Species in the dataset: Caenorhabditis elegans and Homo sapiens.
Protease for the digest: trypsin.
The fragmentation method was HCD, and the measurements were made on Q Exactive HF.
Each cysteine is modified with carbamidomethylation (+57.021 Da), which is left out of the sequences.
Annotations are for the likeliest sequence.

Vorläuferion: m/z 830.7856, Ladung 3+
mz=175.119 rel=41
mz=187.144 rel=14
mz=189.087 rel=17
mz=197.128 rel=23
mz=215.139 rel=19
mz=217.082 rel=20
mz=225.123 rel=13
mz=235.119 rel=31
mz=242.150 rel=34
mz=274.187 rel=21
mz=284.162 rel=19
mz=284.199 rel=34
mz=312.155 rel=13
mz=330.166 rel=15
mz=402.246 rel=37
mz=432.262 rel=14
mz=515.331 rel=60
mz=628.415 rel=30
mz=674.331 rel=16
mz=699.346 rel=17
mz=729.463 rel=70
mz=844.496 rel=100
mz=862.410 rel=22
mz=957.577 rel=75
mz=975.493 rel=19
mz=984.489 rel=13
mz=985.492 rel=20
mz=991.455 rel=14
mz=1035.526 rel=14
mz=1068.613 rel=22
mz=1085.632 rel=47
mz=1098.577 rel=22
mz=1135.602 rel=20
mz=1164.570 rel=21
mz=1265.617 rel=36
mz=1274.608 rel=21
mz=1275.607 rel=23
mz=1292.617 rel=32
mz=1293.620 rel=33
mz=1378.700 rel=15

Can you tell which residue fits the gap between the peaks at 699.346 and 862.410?
Between the peaks lies a gap of 163.064, matching tyrosine (Y), for which the residue mass is 163.063.

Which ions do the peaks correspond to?
175.12: y1 | 187.14: int TI-CO | 189.09: b2 | 197.13: int TI-H2O | 215.14: int TI | 217.08: int SE | 235.12: int PH | 242.15: int IQ | 274.19: y2 | 284.16: b3-H2O | 312.16: int SEI-H2O | 330.17: int SEI | 402.25: y3 | 515.33: y4 | 628.42: y5 | 674.33: int PHYYL | 699.35: b6 | 729.46: y6 | 844.50: y7 | 862.41: b7 | 957.58: y8 | 975.49: b8 | 1068.61: y9-NH3 | 1085.63: y9 | 1274.61: b11-H2O | 1275.61: b11-H2O+i | 1292.62: b11 | 1293.62: b11+i

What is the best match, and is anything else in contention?
STIPHYYLTSEIQLDTLLQVR (confidence 99%)

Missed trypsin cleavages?
Count: 0.